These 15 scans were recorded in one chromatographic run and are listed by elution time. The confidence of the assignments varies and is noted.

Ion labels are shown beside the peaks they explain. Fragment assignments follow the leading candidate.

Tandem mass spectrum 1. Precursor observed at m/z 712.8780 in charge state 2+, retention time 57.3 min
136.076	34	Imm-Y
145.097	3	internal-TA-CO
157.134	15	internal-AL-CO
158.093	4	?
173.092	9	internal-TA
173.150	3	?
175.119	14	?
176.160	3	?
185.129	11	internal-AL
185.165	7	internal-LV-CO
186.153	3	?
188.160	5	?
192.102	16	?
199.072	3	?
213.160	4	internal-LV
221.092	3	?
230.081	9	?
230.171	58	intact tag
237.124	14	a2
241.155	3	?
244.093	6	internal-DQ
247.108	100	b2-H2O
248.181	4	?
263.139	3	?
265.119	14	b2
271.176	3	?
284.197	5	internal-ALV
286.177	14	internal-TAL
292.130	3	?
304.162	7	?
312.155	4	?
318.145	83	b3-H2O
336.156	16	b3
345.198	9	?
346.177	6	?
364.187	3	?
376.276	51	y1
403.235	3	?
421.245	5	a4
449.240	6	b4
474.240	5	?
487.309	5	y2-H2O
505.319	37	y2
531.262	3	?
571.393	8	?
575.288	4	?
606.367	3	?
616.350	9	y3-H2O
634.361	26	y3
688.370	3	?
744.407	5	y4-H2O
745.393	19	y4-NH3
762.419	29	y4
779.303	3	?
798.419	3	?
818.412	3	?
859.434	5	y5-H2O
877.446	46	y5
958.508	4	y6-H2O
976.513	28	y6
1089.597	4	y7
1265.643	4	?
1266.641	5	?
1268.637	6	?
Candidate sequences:
- YTALVDQEEK[TMT6plex] [99%]
Calculated mass: 1423.7398 Da

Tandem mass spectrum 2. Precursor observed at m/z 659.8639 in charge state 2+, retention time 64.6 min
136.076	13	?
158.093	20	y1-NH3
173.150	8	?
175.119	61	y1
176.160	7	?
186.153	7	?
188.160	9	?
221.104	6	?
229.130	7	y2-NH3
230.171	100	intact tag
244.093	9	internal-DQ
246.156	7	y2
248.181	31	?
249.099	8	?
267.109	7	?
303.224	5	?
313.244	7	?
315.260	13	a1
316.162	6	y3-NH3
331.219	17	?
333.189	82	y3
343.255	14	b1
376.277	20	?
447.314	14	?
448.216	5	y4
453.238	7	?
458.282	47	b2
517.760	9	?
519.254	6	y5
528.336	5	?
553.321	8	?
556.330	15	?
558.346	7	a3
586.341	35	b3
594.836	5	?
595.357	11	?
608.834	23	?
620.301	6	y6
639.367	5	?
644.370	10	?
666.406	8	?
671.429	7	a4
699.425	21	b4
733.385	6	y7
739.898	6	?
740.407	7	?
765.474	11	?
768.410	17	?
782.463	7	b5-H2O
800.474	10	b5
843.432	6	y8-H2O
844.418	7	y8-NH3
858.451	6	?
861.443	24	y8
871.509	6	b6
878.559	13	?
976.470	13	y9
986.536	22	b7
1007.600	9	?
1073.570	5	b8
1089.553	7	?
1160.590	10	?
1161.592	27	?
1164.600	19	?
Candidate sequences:
- [TMT6plex]-LDQLTAN[Deamidated]SAR [99%]
Calculated mass: 1317.7091 Da

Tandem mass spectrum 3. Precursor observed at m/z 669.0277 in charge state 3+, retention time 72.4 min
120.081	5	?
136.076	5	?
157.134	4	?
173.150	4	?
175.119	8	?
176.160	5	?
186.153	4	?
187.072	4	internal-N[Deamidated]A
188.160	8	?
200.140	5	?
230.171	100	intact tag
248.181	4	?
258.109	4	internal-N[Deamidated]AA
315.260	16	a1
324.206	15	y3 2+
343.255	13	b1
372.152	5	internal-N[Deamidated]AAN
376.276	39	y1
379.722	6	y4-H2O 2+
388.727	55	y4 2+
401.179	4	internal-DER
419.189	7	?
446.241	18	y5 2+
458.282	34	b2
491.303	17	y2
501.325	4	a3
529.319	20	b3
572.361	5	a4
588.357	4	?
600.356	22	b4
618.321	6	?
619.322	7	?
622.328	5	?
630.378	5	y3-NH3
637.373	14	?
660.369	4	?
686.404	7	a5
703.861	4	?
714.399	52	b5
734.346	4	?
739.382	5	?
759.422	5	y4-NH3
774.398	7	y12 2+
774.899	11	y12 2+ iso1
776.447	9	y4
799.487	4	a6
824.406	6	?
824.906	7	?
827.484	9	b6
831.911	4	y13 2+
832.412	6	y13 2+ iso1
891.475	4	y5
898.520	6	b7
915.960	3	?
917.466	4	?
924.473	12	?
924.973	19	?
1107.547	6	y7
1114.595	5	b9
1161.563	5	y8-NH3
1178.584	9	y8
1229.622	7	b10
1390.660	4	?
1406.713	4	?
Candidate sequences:
- [TMT6plex]-IN[Deamidated]AANIATDDERDK[TMT6plex] [99%]
Calculated mass: 2004.0529 Da

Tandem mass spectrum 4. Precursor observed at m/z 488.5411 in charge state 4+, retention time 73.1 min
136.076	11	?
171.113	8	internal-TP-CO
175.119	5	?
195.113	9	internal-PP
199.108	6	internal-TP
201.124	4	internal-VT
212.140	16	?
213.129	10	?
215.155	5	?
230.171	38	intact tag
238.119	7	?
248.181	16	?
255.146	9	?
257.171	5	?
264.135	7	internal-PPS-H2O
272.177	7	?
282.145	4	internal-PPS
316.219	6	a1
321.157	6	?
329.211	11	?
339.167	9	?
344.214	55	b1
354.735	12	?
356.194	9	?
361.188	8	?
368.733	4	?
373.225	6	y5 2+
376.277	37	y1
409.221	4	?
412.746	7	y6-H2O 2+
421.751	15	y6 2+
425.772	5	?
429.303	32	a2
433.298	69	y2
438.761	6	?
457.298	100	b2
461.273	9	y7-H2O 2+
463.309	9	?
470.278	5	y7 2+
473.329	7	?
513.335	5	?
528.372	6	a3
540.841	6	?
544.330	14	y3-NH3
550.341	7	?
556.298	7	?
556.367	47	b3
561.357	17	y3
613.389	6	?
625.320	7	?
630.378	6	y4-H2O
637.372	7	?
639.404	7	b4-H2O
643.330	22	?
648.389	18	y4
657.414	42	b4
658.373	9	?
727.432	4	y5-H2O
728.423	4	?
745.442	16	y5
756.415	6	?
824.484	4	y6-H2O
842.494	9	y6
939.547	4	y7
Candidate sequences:
- [TMT6plex]-NIVTPRTPPPSQGK[TMT6plex] via the M+1 peak [90%]
Calculated mass: 1949.1464 Da

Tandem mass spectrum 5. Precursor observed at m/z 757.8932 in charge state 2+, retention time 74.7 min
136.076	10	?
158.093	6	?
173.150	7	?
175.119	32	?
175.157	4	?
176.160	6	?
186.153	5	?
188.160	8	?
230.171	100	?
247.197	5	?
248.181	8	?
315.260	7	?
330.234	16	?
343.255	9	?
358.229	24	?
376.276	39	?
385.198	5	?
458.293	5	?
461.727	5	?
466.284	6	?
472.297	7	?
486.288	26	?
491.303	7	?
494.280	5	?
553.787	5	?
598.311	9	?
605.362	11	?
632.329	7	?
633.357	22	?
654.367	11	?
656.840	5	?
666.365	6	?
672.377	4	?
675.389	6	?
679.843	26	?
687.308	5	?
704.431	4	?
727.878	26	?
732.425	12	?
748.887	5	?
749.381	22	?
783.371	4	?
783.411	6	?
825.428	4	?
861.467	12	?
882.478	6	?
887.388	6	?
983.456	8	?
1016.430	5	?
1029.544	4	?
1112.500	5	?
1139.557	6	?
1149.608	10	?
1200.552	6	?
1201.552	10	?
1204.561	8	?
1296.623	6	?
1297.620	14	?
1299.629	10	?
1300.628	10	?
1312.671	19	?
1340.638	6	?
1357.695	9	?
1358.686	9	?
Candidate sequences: none found

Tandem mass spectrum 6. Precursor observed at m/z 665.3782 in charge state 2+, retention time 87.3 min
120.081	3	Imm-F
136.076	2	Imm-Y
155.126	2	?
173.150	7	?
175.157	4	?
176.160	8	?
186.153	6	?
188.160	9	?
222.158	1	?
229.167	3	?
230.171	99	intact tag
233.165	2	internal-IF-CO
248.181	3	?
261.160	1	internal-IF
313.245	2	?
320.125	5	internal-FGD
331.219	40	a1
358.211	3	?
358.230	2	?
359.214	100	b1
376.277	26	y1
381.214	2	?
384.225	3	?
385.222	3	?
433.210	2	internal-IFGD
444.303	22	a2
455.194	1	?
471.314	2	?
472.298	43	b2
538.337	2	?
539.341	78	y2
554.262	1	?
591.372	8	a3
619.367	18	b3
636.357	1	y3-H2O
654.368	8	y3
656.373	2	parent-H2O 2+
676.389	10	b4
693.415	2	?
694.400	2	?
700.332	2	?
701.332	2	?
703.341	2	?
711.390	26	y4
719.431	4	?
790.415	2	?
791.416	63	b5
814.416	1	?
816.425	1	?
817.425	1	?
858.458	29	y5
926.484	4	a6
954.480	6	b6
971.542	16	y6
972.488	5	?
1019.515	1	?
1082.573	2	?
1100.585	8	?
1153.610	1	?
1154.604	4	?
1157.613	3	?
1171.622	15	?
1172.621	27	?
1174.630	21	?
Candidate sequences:
- [TMT6plex]-Q[Deamidated]IFGDYK[TMT6plex] [99%]
Calculated mass: 1328.7382 Da

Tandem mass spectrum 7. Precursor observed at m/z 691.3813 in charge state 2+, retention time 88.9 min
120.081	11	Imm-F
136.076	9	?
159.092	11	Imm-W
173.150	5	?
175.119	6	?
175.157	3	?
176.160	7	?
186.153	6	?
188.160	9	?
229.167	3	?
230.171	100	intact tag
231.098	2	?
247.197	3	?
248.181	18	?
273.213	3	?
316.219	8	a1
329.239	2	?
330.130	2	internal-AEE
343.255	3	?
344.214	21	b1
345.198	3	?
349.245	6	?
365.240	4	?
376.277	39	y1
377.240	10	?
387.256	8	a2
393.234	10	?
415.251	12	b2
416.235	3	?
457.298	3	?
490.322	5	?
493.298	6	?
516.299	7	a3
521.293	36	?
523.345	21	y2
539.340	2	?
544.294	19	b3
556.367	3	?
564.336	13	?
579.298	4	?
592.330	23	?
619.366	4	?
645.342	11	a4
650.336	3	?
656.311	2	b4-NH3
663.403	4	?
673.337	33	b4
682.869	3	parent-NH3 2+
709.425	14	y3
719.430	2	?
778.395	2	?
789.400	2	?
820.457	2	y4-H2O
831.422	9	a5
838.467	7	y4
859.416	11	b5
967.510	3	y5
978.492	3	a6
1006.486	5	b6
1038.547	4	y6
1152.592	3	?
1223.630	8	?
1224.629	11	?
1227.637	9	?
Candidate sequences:
- [TMT6plex]-NAEEWFK[TMT6plex] [99%]
Calculated mass: 1380.7443 Da

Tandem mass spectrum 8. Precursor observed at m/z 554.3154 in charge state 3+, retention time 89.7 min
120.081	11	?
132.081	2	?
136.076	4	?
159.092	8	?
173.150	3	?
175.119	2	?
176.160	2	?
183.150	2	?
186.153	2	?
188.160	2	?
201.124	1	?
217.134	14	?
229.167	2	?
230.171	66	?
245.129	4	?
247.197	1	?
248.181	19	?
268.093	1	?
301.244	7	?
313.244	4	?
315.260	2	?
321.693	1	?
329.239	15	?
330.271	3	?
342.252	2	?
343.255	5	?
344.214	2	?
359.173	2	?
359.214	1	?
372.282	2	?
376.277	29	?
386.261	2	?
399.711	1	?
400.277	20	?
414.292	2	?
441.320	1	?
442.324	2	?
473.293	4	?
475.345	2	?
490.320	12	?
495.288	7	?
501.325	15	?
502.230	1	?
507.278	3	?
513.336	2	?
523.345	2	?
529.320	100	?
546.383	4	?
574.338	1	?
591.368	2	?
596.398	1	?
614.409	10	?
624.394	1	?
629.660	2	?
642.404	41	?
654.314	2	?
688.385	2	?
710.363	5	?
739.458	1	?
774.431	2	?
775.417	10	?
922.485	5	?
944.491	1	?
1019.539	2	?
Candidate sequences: no confident match

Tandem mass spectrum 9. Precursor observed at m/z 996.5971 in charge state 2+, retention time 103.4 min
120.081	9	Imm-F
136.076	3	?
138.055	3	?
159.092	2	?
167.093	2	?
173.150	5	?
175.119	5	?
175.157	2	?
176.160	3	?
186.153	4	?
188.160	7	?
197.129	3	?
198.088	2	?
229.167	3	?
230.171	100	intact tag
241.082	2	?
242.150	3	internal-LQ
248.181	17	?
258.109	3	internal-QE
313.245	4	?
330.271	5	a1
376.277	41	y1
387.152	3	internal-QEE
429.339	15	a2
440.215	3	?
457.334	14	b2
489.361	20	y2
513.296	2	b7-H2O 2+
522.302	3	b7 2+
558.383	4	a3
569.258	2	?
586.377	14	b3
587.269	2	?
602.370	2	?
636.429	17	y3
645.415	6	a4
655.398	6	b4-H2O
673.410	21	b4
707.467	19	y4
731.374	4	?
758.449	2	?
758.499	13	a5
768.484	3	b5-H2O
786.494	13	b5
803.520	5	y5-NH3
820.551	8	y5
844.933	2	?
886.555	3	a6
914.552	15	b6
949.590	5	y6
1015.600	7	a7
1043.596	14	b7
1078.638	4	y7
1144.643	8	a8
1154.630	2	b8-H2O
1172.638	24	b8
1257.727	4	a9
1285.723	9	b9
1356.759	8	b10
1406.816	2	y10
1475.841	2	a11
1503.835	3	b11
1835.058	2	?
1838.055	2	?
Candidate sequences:
- K[TMT6plex]VESLQEEIAFLK[TMT6plex] [98%]
Calculated mass: 1991.1709 Da

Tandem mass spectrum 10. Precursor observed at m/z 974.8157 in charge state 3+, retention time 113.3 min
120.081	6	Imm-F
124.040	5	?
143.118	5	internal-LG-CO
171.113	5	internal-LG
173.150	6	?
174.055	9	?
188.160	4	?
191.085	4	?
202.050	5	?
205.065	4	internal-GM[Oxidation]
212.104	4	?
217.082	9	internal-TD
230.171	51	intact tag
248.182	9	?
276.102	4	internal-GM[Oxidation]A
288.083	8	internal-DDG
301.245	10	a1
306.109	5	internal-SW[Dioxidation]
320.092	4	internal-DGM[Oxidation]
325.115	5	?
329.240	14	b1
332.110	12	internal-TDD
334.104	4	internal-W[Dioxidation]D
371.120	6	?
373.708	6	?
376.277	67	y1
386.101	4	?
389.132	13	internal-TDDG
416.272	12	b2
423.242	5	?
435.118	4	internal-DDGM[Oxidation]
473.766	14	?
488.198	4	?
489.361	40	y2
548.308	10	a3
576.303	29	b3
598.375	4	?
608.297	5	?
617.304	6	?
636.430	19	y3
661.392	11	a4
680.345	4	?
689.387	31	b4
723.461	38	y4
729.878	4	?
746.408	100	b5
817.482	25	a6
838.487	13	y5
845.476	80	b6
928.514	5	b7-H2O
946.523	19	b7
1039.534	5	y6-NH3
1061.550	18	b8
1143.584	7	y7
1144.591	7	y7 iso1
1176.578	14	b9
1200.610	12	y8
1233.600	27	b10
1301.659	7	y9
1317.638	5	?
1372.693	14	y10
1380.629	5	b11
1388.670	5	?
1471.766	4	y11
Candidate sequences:
- [TMT6plex]-VSC[Carbamidomethyl]LGVTDDGM[Oxidation]AVATGSW[Dioxidation]DSFLK[TMT6plex] [90%]
Calculated mass: 2921.4193 Da

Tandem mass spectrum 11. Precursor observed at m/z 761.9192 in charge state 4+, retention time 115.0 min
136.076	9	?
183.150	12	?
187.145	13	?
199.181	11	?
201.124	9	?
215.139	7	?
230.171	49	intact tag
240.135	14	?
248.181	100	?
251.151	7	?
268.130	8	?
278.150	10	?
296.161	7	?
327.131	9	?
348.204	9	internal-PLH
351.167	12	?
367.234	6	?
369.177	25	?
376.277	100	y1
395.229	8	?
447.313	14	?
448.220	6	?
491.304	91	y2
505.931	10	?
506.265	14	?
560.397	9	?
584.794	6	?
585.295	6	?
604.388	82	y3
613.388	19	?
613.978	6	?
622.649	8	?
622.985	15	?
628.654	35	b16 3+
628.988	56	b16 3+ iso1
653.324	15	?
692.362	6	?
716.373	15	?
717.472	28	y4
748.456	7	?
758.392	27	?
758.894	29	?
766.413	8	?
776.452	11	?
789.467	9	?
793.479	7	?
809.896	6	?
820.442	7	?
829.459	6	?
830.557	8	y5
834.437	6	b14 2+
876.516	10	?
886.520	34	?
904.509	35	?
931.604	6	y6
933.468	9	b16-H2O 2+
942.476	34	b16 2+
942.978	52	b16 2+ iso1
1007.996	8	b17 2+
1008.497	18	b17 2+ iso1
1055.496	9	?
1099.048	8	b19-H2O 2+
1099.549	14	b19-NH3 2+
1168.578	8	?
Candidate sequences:
- [TMT6plex]-Q[Ammonia-loss]GVTPLHLASQEGHTDMVTLLLDK[TMT6plex] [25%]
- [TMT6plex]-QGVTPLHLASQ[Ammonia-loss]EGHTDMVTLLLDK[TMT6plex] [10%]
- anything else [65%]
The peaks do not settle the modification site.

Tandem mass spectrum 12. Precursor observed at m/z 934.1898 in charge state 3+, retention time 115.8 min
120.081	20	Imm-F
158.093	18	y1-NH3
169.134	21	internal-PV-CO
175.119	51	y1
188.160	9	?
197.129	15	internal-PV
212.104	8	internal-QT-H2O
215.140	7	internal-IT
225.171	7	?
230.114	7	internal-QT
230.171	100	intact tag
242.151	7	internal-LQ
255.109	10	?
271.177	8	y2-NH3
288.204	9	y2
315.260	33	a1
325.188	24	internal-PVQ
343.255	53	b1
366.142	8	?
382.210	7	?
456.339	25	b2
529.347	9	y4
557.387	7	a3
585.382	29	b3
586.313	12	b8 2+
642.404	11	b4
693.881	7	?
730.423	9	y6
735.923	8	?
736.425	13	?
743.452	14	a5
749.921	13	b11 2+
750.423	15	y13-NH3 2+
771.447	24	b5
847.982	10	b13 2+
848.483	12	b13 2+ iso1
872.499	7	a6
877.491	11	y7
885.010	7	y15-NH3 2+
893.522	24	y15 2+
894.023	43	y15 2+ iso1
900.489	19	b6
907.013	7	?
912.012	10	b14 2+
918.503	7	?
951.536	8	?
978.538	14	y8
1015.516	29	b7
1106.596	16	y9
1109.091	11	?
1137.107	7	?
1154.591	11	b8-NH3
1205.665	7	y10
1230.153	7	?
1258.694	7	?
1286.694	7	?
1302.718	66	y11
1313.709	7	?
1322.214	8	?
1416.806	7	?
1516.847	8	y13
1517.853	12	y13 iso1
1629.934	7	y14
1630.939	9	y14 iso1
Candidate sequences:
- [TMT6plex]-LLEGEEN[Deamidated]RITIPVQTFSNLQIR [99%]
Calculated mass: 2799.5333 Da

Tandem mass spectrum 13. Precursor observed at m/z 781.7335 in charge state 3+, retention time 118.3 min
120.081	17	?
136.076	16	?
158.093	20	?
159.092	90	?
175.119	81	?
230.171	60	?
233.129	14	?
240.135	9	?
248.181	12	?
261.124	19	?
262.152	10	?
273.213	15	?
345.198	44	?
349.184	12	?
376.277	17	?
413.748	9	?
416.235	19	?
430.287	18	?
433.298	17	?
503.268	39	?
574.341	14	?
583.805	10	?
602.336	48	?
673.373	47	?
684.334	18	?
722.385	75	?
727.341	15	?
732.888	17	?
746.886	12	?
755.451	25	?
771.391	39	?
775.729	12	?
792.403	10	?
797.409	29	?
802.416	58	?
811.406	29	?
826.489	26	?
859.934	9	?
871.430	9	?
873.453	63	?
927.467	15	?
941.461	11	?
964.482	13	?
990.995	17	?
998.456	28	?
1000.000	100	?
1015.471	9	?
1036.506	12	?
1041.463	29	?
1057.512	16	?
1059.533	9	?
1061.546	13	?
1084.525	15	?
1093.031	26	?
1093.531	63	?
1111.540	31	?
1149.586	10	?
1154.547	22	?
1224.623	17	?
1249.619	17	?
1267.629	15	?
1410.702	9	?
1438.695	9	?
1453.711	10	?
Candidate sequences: no reliable match

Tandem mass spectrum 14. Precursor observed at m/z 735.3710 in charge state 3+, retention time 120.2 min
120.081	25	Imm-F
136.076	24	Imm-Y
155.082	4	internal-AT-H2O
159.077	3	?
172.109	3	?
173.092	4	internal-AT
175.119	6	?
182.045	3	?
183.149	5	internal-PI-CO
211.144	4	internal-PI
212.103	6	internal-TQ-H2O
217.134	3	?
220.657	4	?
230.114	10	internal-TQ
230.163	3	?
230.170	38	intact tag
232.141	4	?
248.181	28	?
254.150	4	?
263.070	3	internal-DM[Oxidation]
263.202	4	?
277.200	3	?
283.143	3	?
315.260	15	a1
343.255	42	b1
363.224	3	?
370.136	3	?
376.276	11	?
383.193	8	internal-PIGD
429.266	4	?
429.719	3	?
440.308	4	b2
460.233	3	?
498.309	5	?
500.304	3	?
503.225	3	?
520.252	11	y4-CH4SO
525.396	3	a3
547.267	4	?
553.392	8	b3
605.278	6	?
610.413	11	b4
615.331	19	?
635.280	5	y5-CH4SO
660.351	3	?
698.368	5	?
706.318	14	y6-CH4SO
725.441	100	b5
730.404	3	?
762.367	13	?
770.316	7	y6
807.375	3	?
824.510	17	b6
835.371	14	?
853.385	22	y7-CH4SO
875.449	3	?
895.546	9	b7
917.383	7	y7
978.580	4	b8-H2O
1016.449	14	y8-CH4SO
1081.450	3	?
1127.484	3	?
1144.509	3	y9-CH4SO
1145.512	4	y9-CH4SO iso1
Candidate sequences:
- [TMT6plex]-LPIGDVATQYFADRDM[Oxidation]F [99%]
Calculated mass: 2203.0822 Da

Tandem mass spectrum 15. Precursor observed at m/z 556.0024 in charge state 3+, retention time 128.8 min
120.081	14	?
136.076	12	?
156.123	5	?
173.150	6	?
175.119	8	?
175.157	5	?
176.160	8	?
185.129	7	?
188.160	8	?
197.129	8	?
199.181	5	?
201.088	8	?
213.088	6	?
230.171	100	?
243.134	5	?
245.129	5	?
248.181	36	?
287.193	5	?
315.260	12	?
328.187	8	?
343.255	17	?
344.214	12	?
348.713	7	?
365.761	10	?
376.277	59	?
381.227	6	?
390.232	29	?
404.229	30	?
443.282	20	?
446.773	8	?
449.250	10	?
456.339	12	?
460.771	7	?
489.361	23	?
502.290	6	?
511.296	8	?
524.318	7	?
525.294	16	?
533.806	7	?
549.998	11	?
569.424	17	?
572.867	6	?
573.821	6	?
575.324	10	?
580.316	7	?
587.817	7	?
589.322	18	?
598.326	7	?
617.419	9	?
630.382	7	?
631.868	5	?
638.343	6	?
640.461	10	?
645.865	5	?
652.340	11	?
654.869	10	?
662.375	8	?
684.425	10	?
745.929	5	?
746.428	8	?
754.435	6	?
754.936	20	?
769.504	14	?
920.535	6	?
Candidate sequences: no reliable match

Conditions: The sample material stems from Mus musculus. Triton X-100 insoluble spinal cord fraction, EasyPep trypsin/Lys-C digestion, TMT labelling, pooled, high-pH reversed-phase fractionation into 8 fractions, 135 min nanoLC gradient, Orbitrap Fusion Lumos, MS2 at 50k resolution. Conditions of this sample: material: spinal cord, Triton X-100 insoluble fraction; extract: 0.5% Triton X-100 insoluble fraction. Proteins were proteolysed with trypsin. These spectra were measured on Orbitrap Fusion Lumos.